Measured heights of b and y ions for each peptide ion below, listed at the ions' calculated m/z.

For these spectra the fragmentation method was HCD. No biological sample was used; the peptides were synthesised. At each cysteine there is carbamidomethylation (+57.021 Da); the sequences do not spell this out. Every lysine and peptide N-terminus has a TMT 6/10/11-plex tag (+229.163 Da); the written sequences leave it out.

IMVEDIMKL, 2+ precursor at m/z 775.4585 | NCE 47
343.254	999	b(1)
474.295	779	b(2)
489.360	190	y(2)
573.363	230	b(3)
620.400	250	y(3)
702.406	150	b(4)
733.484	110	y(4)
817.433	819	b(5)
848.511	30	y(5)
930.517	90	b(6)
1061.557	30	b(7)
1076.622	30	y(7)

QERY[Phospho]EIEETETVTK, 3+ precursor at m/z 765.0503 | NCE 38
322.190	60	b(3)^2+
358.229	70	b(1)
376.276	440	y(1)
443.705	40	b(4)^2+
477.323	999	y(2)
487.271	60	b(2)
508.226	280	b(5)^2+
564.768	150	b(6)^2+
576.392	360	y(3)
629.289	380	b(7)^2+
677.440	460	y(4)
693.811	370	b(8)^2+
744.334	180	b(9)^2+
806.482	230	y(5)
808.856	180	b(10)^2+
859.380	90	b(11)^2+
907.530	170	y(6)
1015.445	50	b(5)
1036.572	80	y(7)
1257.571	30	b(7)
1386.614	40	b(8)

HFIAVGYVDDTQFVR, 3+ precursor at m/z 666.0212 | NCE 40
175.119	589	y(1)
257.652	180	b(2)^2+
274.187	70	y(2)
314.194	250	b(3)^2+
349.713	340	b(4)^2+
367.229	829	b(1)
399.247	20	b(5)^2+
421.256	80	y(3)
427.758	50	b(6)^2+
514.298	999	b(2)
549.314	70	y(4)
627.382	500	b(3)
650.362	460	y(5)
698.419	509	b(4)
765.389	260	y(6)
797.487	90	b(5)
854.509	200	b(6)
880.416	290	y(7)
979.484	150	y(8)
1017.572	20	b(7)
1142.548	50	y(9)
1199.569	100	y(10)

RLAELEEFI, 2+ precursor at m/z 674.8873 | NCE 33
132.102	80	y(1)
279.170	220	y(2)
350.221	110	b(4)^2+
386.271	30	b(1)
406.763	50	b(5)^2+
471.285	330	b(6)^2+
535.806	999	b(7)^2+
570.393	10	b(3)
609.340	599	b(8)^2+
699.435	50	b(4)
812.519	30	b(5)
941.562	120	b(6)
1070.604	250	b(7)
1217.673	50	b(8)

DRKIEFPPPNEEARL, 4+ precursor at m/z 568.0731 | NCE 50
132.102	50	y(1)
251.153	240	b(2)^2+
286.857	140	b(3)^3+
288.203	60	y(2)
324.552	130	b(4)^3+
345.197	360	b(1)
359.240	340	y(3)
367.566	999	b(5)^3+
416.589	160	b(6)^3+
429.782	110	b(3)^2+
448.940	420	b(7)^3+
481.290	60	b(8)^3+
486.324	130	b(4)^2+
488.283	130	y(4)
501.298	110	b(2)
550.845	639	b(5)^2+
617.325	70	y(5)
624.379	90	b(6)^2+
672.906	20	b(7)^2+
731.368	100	y(6)
828.421	200	y(7)
925.474	50	y(8)

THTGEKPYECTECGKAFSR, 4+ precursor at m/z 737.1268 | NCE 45
175.119	999	y(1)
262.151	90	y(2)
313.677	90	b(4)^2+
331.218	649	b(1)
371.554	90	b(6)^3+
378.198	80	b(5)^2+
409.219	130	y(3)
468.277	340	b(2)
480.257	130	y(4)
501.273	130	b(9)^3+
556.827	350	b(6)^2+
569.324	130	b(3)
626.346	160	b(4)
751.406	140	b(9)^2+
755.389	509	b(5)
787.369	90	y(11)^2+
894.536	120	y(6)
1054.567	190	y(7)
1183.609	200	y(8)
1284.657	140	y(9)

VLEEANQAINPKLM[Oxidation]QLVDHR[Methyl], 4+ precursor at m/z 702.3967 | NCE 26
189.135	50	y(1)
326.194	280	y(2)
441.220	50	y(3)
442.323	70	b(2)
464.737	40	y(7)^2+
499.292	220	y(10)^3+
537.306	200	y(11)^3+
540.289	70	y(4)
571.365	100	b(3)
575.001	150	y(12)^3+
598.680	60	y(13)^3+
641.366	40	y(14)^3+
653.373	50	y(5)
679.381	100	y(15)^3+
700.408	370	b(4)
703.060	829	y(16)^3+
748.434	859	y(10)^2+
771.445	310	b(5)
805.456	999	y(11)^2+
861.998	769	y(12)^2+
885.488	160	b(6)
897.516	440	y(13)^2+
940.056	50	b(13)^2+
961.546	90	y(14)^2+
1013.547	110	b(7)
1018.567	60	y(15)^2+
1084.584	170	b(8)

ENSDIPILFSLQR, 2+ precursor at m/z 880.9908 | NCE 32
175.119	260	y(1)
303.178	40	y(2)
359.213	270	b(1)
416.262	30	y(3)
473.256	110	b(2)
503.294	80	y(4)
560.288	60	b(3)
650.362	70	y(5)
675.315	999	b(4)
763.446	60	y(6)
788.399	519	b(5)
876.530	20	y(7)
885.452	30	b(6)
973.583	410	y(8)
998.536	160	b(7)
1086.667	370	y(9)
1111.620	100	b(8)
1201.694	40	y(10)
1258.688	50	b(9)
1288.726	50	y(11)
1345.720	20	b(10)
1402.769	90	y(12)
1458.804	10	b(11)
1586.863	30	b(12)

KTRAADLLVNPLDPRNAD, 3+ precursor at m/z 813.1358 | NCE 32
551.343	220	b(6)^2+
572.279	999	y(5)
587.428	10	b(1)
607.885	40	b(7)^2+
664.427	80	b(8)^2+
713.961	60	b(9)^2+
770.982	170	b(10)^2+
819.509	20	b(11)^2+
876.051	30	b(12)^2+
933.564	739	b(13)^2+
1101.678	10	b(6)
1336.722	10	y(12)
1426.915	10	b(9)

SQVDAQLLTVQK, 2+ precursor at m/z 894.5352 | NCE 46
317.202	500	b(1)
376.276	250	y(1)
445.261	629	b(2)
504.334	200	y(2)
544.329	200	b(3)
603.403	80	y(3)
659.356	999	b(4)
704.450	70	y(4)
730.393	320	b(5)
817.534	30	y(5)
858.452	420	b(6)
930.619	10	y(6)
971.536	110	b(7)
1084.620	30	b(8)